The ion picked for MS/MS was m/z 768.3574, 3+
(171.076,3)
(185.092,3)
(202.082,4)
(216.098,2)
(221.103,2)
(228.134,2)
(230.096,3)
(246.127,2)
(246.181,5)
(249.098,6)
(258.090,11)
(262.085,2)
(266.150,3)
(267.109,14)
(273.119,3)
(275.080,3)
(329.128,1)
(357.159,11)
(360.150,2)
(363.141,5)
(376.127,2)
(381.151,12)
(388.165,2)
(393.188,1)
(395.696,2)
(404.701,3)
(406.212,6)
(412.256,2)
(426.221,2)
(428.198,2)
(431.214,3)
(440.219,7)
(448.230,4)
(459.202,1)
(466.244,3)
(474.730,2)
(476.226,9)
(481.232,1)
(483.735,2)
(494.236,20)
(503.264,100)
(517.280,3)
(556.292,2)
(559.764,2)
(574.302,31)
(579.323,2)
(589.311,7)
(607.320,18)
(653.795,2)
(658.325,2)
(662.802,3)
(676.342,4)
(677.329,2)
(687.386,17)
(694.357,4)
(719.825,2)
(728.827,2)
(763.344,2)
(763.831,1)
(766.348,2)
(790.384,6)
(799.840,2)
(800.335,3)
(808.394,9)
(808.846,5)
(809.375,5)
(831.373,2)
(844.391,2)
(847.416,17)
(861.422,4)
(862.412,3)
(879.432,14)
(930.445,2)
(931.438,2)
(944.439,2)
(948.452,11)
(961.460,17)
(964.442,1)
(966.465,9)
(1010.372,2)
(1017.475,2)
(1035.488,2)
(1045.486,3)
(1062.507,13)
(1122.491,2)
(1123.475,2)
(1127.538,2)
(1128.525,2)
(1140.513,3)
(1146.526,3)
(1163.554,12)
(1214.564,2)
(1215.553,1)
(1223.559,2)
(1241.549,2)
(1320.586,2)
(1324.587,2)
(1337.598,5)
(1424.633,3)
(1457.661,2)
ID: EHNIISNASC(pam)TTNC(cam)LAPC(cam)VK
Confidence: 0.90
Could also be: -
Modifications: propionamide on C10, carbamidomethylation on C14 and carbamidomethylation on C18 | Chemical formula: C93H155N29O33S3 | Explained intensity: 88% | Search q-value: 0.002 | Organism: Aquifex aeolicus | Precursor neutral mass: 2302.050 Da
Fragment matches: 202.082 internal SN; 216.098 internal TN; 228.134 internal NI; 230.096 internal PC(cam)-CO; 246.181 y2; 249.098 b2-H2O; 258.090 internal PC(cam); 262.085 internal SC(pam); 267.109 b2; 273.119 internal SNA; 275.080 internal NC(cam); 329.128 internal APC(cam); 357.159 internal PC(cam)V; 360.150 internal SNAS; 363.141 b3-H2O; 376.127 internal TNC(cam); 381.151 b3; 388.165 internal NC(cam)L; 395.696 b7-H2O++; 404.701 b7++; 406.212 y3; 428.198 internal APC(cam)V; 431.214 b8-H2O++; 440.219 b8++; 459.202 internal NC(cam)LA; 466.244 a4; 474.730 b9-H2O++; 476.226 b4-H2O; 481.232 y8++; 483.735 b9++; 494.236 b4; 503.264 y4; 574.302 y5; 579.323 a5; 589.311 b5-H2O; 607.320 b5; 662.802 b12-H2O++; 676.342 b6-H2O; 677.329 b6-NH3; 687.386 y6; 694.357 b6; 719.825 b13-H2O++; 728.827 b13++; 790.384 b7-H2O; 799.840 b14-H2O++; 800.335 b14-NH3++; 808.394 b7; 808.846 b14++; 847.416 y7; 861.422 b8-H2O; 862.412 b8-NH3; 879.432 b8; 944.439 y8-NH3; 948.452 b9-H2O; 961.460 y8; 966.465 b9; 1045.486 y9-NH3; 1062.507 y9; 1122.491 b10-H2O; 1123.475 b10-NH3; 1140.513 b10; 1146.526 y10-NH3; 1163.554 y10; 1241.549 b11; 1320.586 y11-NH3; 1324.587 b12-H2O; 1337.598 y11; 1424.633 y12

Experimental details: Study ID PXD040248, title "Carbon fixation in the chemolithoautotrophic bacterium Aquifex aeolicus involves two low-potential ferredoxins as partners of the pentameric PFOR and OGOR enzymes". The sample was obtained from Aquifex aeolicus. Sample details: strain: VF5; material: cells; medium: SME mineral medium with H2/CO2 and thiosulfate; time: late exponential phase; extract: soluble fraction. The protease here was trypsin. The spectra come from Q Exactive, and fragmentation was by HCD.